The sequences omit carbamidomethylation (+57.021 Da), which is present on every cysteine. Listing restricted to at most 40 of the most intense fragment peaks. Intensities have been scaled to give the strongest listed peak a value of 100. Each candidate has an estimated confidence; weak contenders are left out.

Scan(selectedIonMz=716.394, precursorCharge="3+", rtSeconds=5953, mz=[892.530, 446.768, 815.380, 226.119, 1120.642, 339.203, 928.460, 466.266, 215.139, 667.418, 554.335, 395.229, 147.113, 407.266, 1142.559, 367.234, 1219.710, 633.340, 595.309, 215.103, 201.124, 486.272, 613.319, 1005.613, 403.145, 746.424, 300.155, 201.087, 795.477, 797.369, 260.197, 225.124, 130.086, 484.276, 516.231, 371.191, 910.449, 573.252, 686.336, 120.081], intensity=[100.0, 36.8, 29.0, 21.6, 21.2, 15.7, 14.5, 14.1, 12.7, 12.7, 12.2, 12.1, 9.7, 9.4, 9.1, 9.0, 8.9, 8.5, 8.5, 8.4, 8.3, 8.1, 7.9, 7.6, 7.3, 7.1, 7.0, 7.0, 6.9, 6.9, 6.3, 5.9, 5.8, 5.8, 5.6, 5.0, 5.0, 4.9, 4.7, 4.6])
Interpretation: ELGLAESDIVDIPQLFFLK (99%)
Mods: none
Molecular formula: C101H159N21O30
Calculated mass: 2146.1562 Da
Bonds covered: 14 of 18
From protein: Protein-arginine deiminase type-1 (PADI1, Q9ULC6)
Position in protein: 557-575
Organism: Homo sapiens
Peaks accounted for:
  892.53 y7
  446.77 y7++
  815.38 b8
  226.12 int. PQ
  1120.64 y9
  339.20 int. IPQ
  928.46 b9
  466.27 b5-H2O
  215.14 a2
  667.42 y5
  554.34 y4
  395.23 b4-H2O
  147.11 y1
  407.27 y3
  1142.56 b11
  1219.71 y10
  633.34 int. PQLFF
  595.31 b6-H2O
  215.10 int. VD
  486.27 int. PQLF
  613.32 b6
  1005.61 y8
  403.15 int. AESD
  746.42 int. PQLFFL
  300.16 b3
  201.09 int. AE
  795.48 y6
  797.37 b8-H2O
  260.20 y2
  225.12 b2-H2O
  130.09 y1-NH3
  484.28 b5
  371.19 int. GLAE
  910.45 b9-H2O
  120.08 immonium F

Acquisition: Sample origin: Homo sapiens. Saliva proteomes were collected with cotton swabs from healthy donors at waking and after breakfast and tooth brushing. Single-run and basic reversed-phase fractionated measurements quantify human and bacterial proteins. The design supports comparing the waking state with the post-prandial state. Recorded for this sample: material: saliva; clinical group: healthy; fraction: 3. Protease used: trypsin. Fragmentation method: HCD.